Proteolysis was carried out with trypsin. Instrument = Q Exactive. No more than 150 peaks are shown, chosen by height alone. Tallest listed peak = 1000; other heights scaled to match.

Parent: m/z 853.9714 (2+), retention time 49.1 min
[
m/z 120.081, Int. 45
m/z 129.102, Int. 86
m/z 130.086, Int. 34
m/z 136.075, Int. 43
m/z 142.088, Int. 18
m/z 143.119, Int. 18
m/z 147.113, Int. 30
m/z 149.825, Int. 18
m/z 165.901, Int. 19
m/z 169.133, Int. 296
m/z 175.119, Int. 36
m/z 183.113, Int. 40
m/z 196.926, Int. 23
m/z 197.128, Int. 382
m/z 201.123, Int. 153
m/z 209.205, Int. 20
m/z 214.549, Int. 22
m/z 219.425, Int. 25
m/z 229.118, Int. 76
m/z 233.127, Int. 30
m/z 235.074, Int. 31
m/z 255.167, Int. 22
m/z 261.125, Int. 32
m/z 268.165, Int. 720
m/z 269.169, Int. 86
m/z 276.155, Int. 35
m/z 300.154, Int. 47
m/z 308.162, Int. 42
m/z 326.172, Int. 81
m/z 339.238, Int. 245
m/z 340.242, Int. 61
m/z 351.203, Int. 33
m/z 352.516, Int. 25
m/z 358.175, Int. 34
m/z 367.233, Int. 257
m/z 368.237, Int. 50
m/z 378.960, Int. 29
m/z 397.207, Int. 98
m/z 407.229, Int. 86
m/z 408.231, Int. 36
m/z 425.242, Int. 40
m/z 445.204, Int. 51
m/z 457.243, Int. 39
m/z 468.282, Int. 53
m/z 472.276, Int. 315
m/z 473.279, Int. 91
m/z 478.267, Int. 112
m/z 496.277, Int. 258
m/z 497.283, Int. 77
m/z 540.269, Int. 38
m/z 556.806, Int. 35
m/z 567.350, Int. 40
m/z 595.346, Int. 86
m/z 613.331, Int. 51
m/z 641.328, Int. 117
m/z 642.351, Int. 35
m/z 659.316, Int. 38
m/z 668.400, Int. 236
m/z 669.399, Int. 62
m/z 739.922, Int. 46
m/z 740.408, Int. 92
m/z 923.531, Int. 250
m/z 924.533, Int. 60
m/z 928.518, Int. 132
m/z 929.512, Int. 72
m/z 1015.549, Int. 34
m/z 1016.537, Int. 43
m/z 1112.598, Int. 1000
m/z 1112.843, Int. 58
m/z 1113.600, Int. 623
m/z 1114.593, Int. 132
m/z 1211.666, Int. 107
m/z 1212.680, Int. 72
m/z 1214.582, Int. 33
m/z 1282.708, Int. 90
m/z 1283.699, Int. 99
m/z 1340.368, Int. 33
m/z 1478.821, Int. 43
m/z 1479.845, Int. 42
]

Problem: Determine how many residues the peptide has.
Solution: Length: 16 residues.

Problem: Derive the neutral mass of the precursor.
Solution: The neutral mass is 1705.928 Da, from (m/z − 1.00728) × 2.

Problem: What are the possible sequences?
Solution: {"EVPVAVPSPYPVPVEK": "near certain, 99%"}

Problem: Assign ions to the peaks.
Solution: 147.113 = y1+, 276.155 = y2+, 472.276 = y4+, 668.400 = y6+, 928.518 = y8+, 1015.549 = y9+, 1112.598 = y10+, 556.806 = y10++, 1211.666 = y11+, 1282.708 = y12+, 1478.821 = y14+, 739.922 = y14++, 229.118 = b2+, 326.172 = b3+, 425.242 = b4+, 496.277 = b5+, 595.346 = b6+, 129.102 = y1-H2O+, 130.086 = y1-NH3+, 308.162 = b3-H2O+, 407.229 = b4-H2O+, 478.267 = b5-H2O+, 201.123 = a2+, 468.282 = a5+, 567.350 = a6+, 169.133 = int. VP-CO, 197.128 = int. VP, 233.127 = int. PY-CO, 261.125 = int. PY, 268.165 = int. PVA, 358.175 = int. PYP, 367.233 = int. VPVA, 457.243 = int. PYPV, 641.328 = int. PSPYPV, 136.075 = Y immonium, 269.169 = int. PVA isotope, 368.237 = int. VPVA isotope, 408.231 = b4-H2O+ isotope, 473.279 = y4+ isotope, 497.283 = b5+ isotope, 669.399 = y6+ isotope, 1113.600 = y10+ isotope